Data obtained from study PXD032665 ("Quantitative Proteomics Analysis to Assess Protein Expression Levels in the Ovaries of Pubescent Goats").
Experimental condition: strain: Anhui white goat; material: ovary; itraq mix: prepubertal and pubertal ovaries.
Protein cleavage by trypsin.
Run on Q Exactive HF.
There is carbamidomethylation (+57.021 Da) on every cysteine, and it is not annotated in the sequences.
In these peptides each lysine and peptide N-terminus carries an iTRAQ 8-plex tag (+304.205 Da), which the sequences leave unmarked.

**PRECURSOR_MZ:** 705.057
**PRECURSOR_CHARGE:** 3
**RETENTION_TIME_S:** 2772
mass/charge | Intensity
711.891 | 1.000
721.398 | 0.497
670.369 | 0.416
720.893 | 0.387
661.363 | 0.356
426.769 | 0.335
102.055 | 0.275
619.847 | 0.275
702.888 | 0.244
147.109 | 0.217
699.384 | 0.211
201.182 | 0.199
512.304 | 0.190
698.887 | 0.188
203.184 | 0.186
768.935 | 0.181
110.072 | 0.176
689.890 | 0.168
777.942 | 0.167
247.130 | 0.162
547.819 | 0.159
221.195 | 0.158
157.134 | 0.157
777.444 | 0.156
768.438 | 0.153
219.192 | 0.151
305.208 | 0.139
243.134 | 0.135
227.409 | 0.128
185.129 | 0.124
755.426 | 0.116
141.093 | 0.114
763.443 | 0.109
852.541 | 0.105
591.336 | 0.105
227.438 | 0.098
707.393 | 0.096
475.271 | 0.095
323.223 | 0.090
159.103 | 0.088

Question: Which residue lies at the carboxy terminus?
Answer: Residue: aspartate (D).

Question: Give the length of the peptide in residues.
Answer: Its length is 15 residues.

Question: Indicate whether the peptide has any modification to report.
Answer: No, none.

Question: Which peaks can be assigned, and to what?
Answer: 247.130: y2 | 852.541: b2 | 426.769: b2++ | 512.304: b4++ | 547.819: b5++ | 591.336: b6++ | 619.847: b7++ | 670.369: b8++ | 720.893: b9++ | 777.444: b10++ | 661.363: b8-H2O++ | 711.891: b9-H2O++ | 768.438: b10-H2O++ | 768.935: b10-NH3++ | 699.384: prec-NH3+++ | 157.134: int AL-CO | 185.129: int AL | 243.134: int LE | 102.055: E immonium | 721.398: b9++ 13C | 777.942: b10++ 13C

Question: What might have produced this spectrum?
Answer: {"KDGNASGTTLLEALD": "99%"}